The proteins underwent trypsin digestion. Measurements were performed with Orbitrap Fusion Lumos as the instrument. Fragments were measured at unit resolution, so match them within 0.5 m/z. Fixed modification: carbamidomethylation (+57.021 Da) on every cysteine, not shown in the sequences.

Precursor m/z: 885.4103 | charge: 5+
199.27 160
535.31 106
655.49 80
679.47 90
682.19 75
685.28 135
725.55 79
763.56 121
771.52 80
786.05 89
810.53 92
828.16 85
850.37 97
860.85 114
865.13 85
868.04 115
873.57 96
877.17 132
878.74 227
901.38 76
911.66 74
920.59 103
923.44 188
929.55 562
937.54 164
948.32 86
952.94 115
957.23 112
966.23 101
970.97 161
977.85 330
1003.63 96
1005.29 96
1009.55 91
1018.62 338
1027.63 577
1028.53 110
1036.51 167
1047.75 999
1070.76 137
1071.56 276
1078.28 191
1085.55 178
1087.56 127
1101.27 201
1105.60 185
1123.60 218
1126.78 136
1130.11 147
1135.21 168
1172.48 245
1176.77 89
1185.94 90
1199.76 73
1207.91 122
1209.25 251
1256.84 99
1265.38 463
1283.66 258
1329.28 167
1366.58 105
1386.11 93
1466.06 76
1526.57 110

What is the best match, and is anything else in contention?
LIQGMHQDLSCPICLKLFQSPVTTECGHSFCQDCLSR, probability 99%

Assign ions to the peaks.
199.27 = a2, 535.31 = y4, 655.49 = y10++, 923.44 = b8, 929.55 = y15++, 977.85 = y24+++, 1018.62 = b9-H2O, 1027.63 = y17++, 1036.51 = b9, 1047.75 = y26+++, 1078.28 = b18++, 1085.55 = y8, 1105.60 = b10-H2O, 1123.60 = b10, 1130.11 = y28+++, 1135.21 = y19++, 1172.48 = y9, 1176.77 = b20-H2O++, 1185.94 = b20++, 1199.76 = y20-H2O++, 1265.38 = y21++, 1283.66 = b11 or b22++, 1329.28 = y22++, 1366.58 = y11, 1386.11 = y23++, 1466.06 = y24++, 1526.57 = y12

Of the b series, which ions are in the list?
b8, b9, b10, b18 and b20.

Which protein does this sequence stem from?
Tripartite motif-containing protein 72 (TRIM72, A0A6J0UQD9), residues 8 to 44.